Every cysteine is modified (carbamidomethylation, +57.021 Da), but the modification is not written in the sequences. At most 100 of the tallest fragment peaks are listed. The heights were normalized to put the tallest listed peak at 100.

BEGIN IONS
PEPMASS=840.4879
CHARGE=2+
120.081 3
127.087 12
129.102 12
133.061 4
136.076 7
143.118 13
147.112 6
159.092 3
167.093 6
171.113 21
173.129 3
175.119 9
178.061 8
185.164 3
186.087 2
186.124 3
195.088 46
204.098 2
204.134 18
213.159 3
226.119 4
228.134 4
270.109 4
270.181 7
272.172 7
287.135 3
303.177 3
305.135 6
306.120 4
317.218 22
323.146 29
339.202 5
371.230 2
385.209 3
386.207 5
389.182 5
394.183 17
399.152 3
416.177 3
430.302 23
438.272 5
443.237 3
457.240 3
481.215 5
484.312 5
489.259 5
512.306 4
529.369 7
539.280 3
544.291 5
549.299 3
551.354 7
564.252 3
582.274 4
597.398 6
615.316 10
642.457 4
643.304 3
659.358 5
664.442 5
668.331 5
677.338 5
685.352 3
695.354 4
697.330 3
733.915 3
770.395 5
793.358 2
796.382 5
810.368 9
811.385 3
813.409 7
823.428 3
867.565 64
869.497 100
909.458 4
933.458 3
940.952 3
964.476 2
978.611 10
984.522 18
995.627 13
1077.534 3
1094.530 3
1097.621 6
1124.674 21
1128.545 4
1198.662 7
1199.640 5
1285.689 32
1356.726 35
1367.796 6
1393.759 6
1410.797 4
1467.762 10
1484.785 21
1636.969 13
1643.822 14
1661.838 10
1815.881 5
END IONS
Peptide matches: {"AVVDK[+43.0058]EQPQLVILGK": 0.90}
Modified residues: carbamylation on K5; Chemical formula: C75H130N20O23; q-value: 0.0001; Taxon: Pseudomonas aeruginosa; Precursor neutral mass: 1678.961 Da; Residues the ladder does not order: A1-V2, P8-Q9
Ion assignments:
mz,ion
147.11,y(1)
204.13,y(2)
317.22,y(3)
430.30,y(4)
529.37,y(5)
642.46,y(6)
867.57,y(8)
995.63,y(9)
1124.67,y(10)
1410.80,y(12)
171.11,b(2)
270.18,b(3)
385.21,b(4)
685.35,b(6)
813.41,b(7)
129.10,y(1)-H2O
186.12,y(2)-H2O
1393.76,y(12)-NH3
539.28,b(5)-NH3
668.33,b(6)-NH3
796.38,b(7)-NH3
143.12,a(2)
339.20,int(PQL)
416.18,int(DK[+43.0058]E)
438.27,int(PQLV)
551.35,int(PQLVI)
664.44,int(PQLVIL)

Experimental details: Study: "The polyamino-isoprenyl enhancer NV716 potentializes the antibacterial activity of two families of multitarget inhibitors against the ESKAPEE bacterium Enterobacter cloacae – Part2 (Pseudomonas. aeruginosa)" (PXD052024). The analysed material came from Pseudomonas aeruginosa BWHPSA046. Proteins were proteolysed with trypsin. Mass spectrometer: Q Exactive Plus. Fragment peaks have been charge-reduced to 1+ wherever their charge could be determined.